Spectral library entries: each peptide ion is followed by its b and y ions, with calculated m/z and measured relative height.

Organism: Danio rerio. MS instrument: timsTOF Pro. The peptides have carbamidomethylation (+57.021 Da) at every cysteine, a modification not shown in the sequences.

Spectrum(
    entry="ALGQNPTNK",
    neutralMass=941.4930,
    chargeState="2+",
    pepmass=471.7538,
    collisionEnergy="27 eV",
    peak_list={
    242.150: (15, "b(3)"),
    261.156: (39, "y(2)"),
    362.203: (30, "y(3)"),
    370.208: (16, "b(4)"),
    459.256: (100, "y(4)"),
    484.251: (25, "b(5)"),
    573.299: (45, "y(5)"),
    701.358: (28, "y(6)"),
    758.379: (43, "y(7)"),
    796.395: (17, "b(8)"),
    871.463: (31, "y(8)")
}
)

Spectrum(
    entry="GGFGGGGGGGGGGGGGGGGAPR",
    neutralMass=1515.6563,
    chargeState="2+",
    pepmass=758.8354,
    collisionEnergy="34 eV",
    peak_list={
    262.119: (51, "b(3)"),
    272.172: (100, "y(2)"),
    319.140: (23, "b(4)"),
    376.162: (39, "b(5)"),
    400.230: (43, "y(4)"),
    433.183: (46, "b(6)"),
    457.252: (28, "y(5)"),
    490.204: (36, "b(7)"),
    514.273: (25, "y(6)"),
    547.226: (49, "b(8)"),
    571.295: (38, "y(7)"),
    604.247: (46, "b(9)"),
    628.316: (70, "y(8)"),
    661.269: (59, "b(10)"),
    685.338: (48, "y(9)"),
    742.359: (70, "y(10)"),
    775.312: (24, "b(12)"),
    799.381: (43, "y(11)"),
    832.333: (37, "b(13)"),
    856.402: (37, "y(12)"),
    889.355: (51, "b(14)"),
    913.423: (59, "y(13)"),
    946.376: (12, "b(15)"),
    970.445: (39, "y(14)"),
    1027.466: (14, "y(15)"),
    1084.488: (35, "y(16)"),
    1141.509: (13, "y(17)"),
    1174.462: (40, "b(19)"),
    1198.531: (26, "y(18)"),
    1245.499: (10, "b(20)"),
    1255.552: (38, "y(19)")
}
)

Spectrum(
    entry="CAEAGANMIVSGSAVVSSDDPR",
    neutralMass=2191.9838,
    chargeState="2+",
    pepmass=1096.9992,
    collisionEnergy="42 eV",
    peak_list={
    272.172: (100, "y(2)"),
    361.118: (19, "b(3)"),
    387.199: (50, "y(3)"),
    432.155: (45, "b(4)"),
    489.176: (25, "b(5)"),
    502.226: (11, "y(4)"),
    560.213: (51, "b(6)"),
    589.258: (34, "y(5)"),
    674.256: (32, "b(7)"),
    676.290: (70, "y(6)"),
    775.358: (56, "y(7)"),
    805.297: (40, "b(8)"),
    874.427: (38, "y(8)"),
    918.381: (39, "b(9)"),
    945.464: (33, "y(9)"),
    1017.449: (40, "b(10)"),
    1032.496: (65, "y(10)"),
    1089.517: (10, "y(11)"),
    1161.503: (19, "b(12)"),
    1176.549: (26, "y(12)"),
    1275.618: (9, "y(13)"),
    1388.702: (22, "y(14)"),
    1517.709: (26, "b(16)"),
    1519.742: (21, "y(15)")
}
)

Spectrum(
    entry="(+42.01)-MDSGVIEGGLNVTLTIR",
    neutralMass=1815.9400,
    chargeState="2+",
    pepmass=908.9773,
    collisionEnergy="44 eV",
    peak_list={
    288.203: (36, "y(2)"),
    289.085: (38, "b(2)"),
    376.117: (23, "b(3)"),
    389.251: (100, "y(3)"),
    433.139: (86, "b(4)"),
    502.335: (25, "y(4)"),
    532.207: (48, "b(5)"),
    603.382: (15, "y(5)"),
    645.291: (49, "b(6)"),
    702.451: (34, "y(6)"),
    774.334: (38, "b(7)"),
    816.494: (15, "y(7)"),
    831.355: (24, "b(8)"),
    888.377: (25, "b(9)"),
    929.578: (27, "y(8)"),
    986.599: (53, "y(9)"),
    1043.621: (14, "y(10)"),
    1172.663: (16, "y(11)"),
    1214.572: (47, "b(12)"),
    1285.747: (26, "y(12)")
}
)